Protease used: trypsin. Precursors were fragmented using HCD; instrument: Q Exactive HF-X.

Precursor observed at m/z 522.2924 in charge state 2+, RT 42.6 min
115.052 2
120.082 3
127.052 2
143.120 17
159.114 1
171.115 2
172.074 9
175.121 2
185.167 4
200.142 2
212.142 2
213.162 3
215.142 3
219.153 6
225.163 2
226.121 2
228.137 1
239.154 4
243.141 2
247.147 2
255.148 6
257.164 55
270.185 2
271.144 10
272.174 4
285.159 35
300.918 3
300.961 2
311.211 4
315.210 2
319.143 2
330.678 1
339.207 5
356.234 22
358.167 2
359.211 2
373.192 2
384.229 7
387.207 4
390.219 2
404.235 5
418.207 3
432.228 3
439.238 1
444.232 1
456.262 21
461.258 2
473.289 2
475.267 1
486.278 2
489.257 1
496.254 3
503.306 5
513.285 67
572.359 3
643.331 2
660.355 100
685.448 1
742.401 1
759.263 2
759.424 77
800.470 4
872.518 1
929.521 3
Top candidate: GGGIVFGPSPR
ID confidence: high, 99%
PTMs: none; Share of listed intensity explained: 83%; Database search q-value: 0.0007; Observed mass: 1042.570 Da; Residues whose order the peaks leave open: none
Ion assignments: 660.355 = y6, 759.424 = y7, 513.285 = y5, 257.164 = a4, 285.159 = b4, 356.234 = a5, 456.262 = y4, 143.120 = GI-CO internal, 172.074 = b3, 384.229 = b5, 219.153 = VF-CO internal, 255.148 = y2-NH3, 272.174 = y2, 185.167 = IV-CO internal, 496.254 = y5-NH3, 120.082 = imm. F, 213.162 = IV internal, 175.121 = y1, 359.211 = y3, 643.331 = y6-NH3, 247.147 = VF internal, 171.115 = GI internal, 270.185 = GIV internal, 115.052 = b2, 439.238 = y4-NH3, 228.137 = GGI internal, 872.518 = y8, 330.678 = y6(2+), 742.401 = y7-NH3